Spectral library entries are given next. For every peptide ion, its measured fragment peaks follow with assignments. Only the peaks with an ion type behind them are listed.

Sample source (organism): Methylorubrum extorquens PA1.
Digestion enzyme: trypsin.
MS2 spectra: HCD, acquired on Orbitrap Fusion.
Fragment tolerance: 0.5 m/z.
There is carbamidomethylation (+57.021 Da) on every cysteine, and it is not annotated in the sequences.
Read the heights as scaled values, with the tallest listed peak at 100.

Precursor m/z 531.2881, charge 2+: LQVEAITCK
m/z = 130.3 | abundance = 3 | ion = y(1)-NH3
m/z = 147.2 | abundance = 4 | ion = y(1)
m/z = 225.1 | abundance = 27 | ion = b(2)-NH3
m/z = 242.2 | abundance = 100 | ion = b(2)
m/z = 307.2 | abundance = 16 | ion = y(2)
m/z = 324.3 | abundance = 3 | ion = b(3)-NH3
m/z = 341.2 | abundance = 9 | ion = b(3)
m/z = 408.2 | abundance = 37 | ion = y(3)
m/z = 409.1 | abundance = 4 | ion = y(3)+i
m/z = 411.1 | abundance = 10 | ion = y(7)^2
m/z = 465.8 | abundance = 35 | ion = y(8)-H2O^2
m/z = 521.4 | abundance = 19 | ion = y(4)
m/z = 541.4 | abundance = 6 | ion = b(5)
m/z = 592.5 | abundance = 25 | ion = y(5)
m/z = 703.5 | abundance = 4 | ion = y(6)-H2O
m/z = 721.6 | abundance = 35 | ion = y(6)
m/z = 722.5 | abundance = 6 | ion = y(6)+i
m/z = 820.6 | abundance = 87 | ion = y(7)
m/z = 821.5 | abundance = 18 | ion = y(7)+i
m/z = 931.6 | abundance = 15 | ion = y(8)-NH3
m/z = 948.6 | abundance = 5 | ion = y(8)
Match probability: 0.99

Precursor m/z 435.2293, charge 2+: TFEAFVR
m/z = 120.1 | abundance = 25 | ion = immonium F
m/z = 158.1 | abundance = 4 | ion = y(1)-NH3
m/z = 175.1 | abundance = 15 | ion = y(1)
m/z = 221.1 | abundance = 100 | ion = a(2)
m/z = 249.2 | abundance = 15 | ion = b(2)
m/z = 257.2 | abundance = 7 | ion = y(2)-NH3
m/z = 378.2 | abundance = 2 | ion = b(3)
m/z = 421.3 | abundance = 10 | ion = y(3)
m/z = 422.3 | abundance = 3 | ion = y(3)+i
m/z = 492.4 | abundance = 29 | ion = y(4)
m/z = 493.4 | abundance = 9 | ion = y(4)+i
m/z = 603.4 | abundance = 12 | ion = y(5)-H2O
m/z = 621.4 | abundance = 71 | ion = y(5)
m/z = 622.5 | abundance = 15 | ion = y(5)+i
Match probability: 0.99

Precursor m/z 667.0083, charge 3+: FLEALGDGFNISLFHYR
m/z = 120.0 | abundance = 76 | ion = immonium F
m/z = 233.2 | abundance = 100 | ion = a(2)
m/z = 243.2 | abundance = 9 | ion = b(2)-H2O
m/z = 261.1 | abundance = 44 | ion = b(2)
m/z = 338.2 | abundance = 10 | ion = y(2)
m/z = 461.4 | abundance = 16 | ion = b(4)
m/z = 475.2 | abundance = 30 | ion = y(3)
m/z = 622.5 | abundance = 23 | ion = y(4)
m/z = 627.6 | abundance = 27 | ion = y(10)^2
m/z = 685.1 | abundance = 13 | ion = y(11)^2
m/z = 713.7 | abundance = 50 | ion = y(12)^2
m/z = 770.1 | abundance = 33 | ion = y(13)^2
m/z = 805.8 | abundance = 35 | ion = y(14)^2
m/z = 822.6 | abundance = 24 | ion = y(6)
m/z = 935.7 | abundance = 21 | ion = y(7)
m/z = 1049.8 | abundance = 12 | ion = y(8)
m/z = 1050.7 | abundance = 10 | ion = y(8)+i
Match probability: 0.99

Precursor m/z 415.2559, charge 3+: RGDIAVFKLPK
m/z = 120.1 | abundance = 56 | ion = immonium F
m/z = 147.1 | abundance = 17 | ion = y(1)
m/z = 244.2 | abundance = 36 | ion = y(2)
m/z = 257.2 | abundance = 18 | ion = b(5)^2
m/z = 329.3 | abundance = 90 | ion = b(3)
m/z = 442.3 | abundance = 64 | ion = b(4)
m/z = 443.4 | abundance = 17 | ion = b(4)+i
m/z = 485.4 | abundance = 40 | ion = y(4)
m/z = 513.4 | abundance = 100 | ion = b(5)
m/z = 514.4 | abundance = 37 | ion = b(5)+i
m/z = 632.6 | abundance = 25 | ion = y(5)
m/z = 633.6 | abundance = 12 | ion = y(5)+i
m/z = 731.6 | abundance = 23 | ion = y(6)
Match probability: 0.99

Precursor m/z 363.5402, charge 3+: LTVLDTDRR
m/z = 166.1 | abundance = 59 | ion = y(2)^2
m/z = 175.1 | abundance = 87 | ion = y(1)
m/z = 274.2 | abundance = 100 | ion = y(4)^2
m/z = 314.2 | abundance = 22 | ion = b(3)
m/z = 331.2 | abundance = 26 | ion = y(2)
m/z = 388.3 | abundance = 28 | ion = y(6)^2
m/z = 438.0 | abundance = 47 | ion = y(7)^2
m/z = 446.4 | abundance = 8 | ion = y(3)
m/z = 488.5 | abundance = 59 | ion = y(8)^2
Match probability: 0.99